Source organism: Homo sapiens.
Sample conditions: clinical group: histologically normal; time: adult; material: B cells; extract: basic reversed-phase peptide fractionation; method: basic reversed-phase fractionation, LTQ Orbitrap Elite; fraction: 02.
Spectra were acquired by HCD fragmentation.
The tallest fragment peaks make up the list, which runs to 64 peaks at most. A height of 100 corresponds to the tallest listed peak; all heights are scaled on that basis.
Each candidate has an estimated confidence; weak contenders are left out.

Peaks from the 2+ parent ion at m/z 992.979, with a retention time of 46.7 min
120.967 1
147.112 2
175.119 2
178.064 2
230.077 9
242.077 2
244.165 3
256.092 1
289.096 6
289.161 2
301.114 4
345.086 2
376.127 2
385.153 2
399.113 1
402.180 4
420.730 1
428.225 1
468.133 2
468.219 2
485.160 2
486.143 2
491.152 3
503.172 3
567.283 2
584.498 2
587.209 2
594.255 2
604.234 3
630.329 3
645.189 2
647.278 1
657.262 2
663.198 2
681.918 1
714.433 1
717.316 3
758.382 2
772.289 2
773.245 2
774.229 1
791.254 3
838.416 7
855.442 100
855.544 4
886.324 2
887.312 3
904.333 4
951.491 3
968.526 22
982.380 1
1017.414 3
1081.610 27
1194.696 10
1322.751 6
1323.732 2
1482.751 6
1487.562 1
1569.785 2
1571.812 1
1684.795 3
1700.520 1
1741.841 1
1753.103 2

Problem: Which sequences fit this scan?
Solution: NDAN[+0.9840]SC[+57.0215]QIIIPQNQVNR - 99%

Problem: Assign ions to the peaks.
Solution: 175.119 [y1], 230.077 [b2], 289.096 [internal C[+57.0215]Q], 289.161 [y2], 301.114 [b3], 376.127 [internal SC[+57.0215]Q], 399.113 [b4-NH3], 402.180 [internal C[+57.0215]QI], 468.219 [internal PQNQ], 485.160 [b5-H2O], 486.143 [b5-NH3], 491.152 [internal N[+0.9840]SC[+57.0215]Q], 503.172 [b5], 567.283 [internal PQNQV], 630.329 [y5], 645.189 [b6-H2O], 663.198 [b6], 758.382 [y6], 773.245 [b7-H2O], 774.229 [b7-NH3], 791.254 [b7], 838.416 [y7-NH3], 855.442 [y7], 887.312 [b8-NH3], 951.491 [y8-NH3], 968.526 [y8], 1081.610 [y9], 1194.696 [y10], 1322.751 [y11]

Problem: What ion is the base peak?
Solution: The annotation at m/z 855.442 is y7, which stands for the last 7 residues (PQNQVNR), charge 1+.

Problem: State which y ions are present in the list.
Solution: y1, y2, y5, y6, y7, y8, y9, y10 and y11.

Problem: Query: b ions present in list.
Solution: b2, b3, b5, b6 and b7.